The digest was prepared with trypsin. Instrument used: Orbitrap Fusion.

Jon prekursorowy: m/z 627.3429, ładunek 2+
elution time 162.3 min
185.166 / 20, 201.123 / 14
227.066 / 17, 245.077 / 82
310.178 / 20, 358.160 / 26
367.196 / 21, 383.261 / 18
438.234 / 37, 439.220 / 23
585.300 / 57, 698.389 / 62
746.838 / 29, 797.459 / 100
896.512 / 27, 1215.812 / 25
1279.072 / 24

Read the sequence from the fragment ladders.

Precursor: m/z 627.3429; charge: 2+; neutral mass: 1252.671 Da.

The y-ion series, read from the C-terminus, with a start of 19.018 (water plus a proton):
y2 310.178: +291.160 = possibly K + Y (order not shown)
y3 367.196: +57.018 = G
y4 438.234: +71.038 = A
y5 585.300: +147.066 = F
y6 698.389: +113.089 = L/I
y7 797.459: +99.070 = V
y8 896.512: +99.053 = V
Gap between the last y ion and the whole peptide (MH+): 357.17 = a stretch of undetermined residues

b series from the N-terminal end, starting value H+ (1.007):
b2 245.077: +244.070 = possibly D + E, or M(+15.99) + P (order not shown)
b3 358.160: +113.083 = L/I

Combined: (244.070 Da)LVVLFAG(291.160 Da). These steps give only the mass of each gap. Any L could be I.

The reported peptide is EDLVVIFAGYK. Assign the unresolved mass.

ED accounts for the 244.070 gap (calc. 244.070).
YK accounts for the 291.160 gap (calc. 291.158).
Total: 1252.670 Da calculated, 1252.671 Da from the precursor.

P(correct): 0.99
Fragment assignments: 227.066 b2-H2O; 245.077 b2; 310.178 y2; 358.160 b3; 367.196 y3; 438.234 y4; 439.220 b4-H2O; 585.300 y5; 698.389 y6; 797.459 y7; 896.512 y8